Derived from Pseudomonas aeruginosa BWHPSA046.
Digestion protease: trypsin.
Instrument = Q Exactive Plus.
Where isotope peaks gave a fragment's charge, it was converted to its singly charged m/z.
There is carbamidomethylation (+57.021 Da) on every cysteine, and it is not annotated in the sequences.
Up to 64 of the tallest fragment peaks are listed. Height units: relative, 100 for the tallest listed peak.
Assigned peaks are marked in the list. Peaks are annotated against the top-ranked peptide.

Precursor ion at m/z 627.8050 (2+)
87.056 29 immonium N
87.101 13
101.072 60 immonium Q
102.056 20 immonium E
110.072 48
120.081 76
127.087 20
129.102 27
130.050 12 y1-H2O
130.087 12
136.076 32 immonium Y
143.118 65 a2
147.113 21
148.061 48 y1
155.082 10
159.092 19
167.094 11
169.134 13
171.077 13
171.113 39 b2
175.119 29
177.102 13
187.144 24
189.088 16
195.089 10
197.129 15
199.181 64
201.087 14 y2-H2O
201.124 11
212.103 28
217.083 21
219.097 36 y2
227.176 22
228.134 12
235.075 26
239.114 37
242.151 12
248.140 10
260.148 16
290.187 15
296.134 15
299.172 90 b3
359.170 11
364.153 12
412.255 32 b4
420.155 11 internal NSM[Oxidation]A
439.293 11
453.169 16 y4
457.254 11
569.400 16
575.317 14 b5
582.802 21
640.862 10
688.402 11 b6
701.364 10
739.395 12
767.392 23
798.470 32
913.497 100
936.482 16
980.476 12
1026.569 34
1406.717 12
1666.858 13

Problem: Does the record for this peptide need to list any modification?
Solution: Yes. The peptide carries the following: oxidation on M9.

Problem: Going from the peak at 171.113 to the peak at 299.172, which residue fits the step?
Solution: The spacing of 128.059 matches glutamine (Q), whose residue mass is 128.059.

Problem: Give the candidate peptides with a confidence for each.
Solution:
* AVQLYLNSM[Oxidation]AE: confident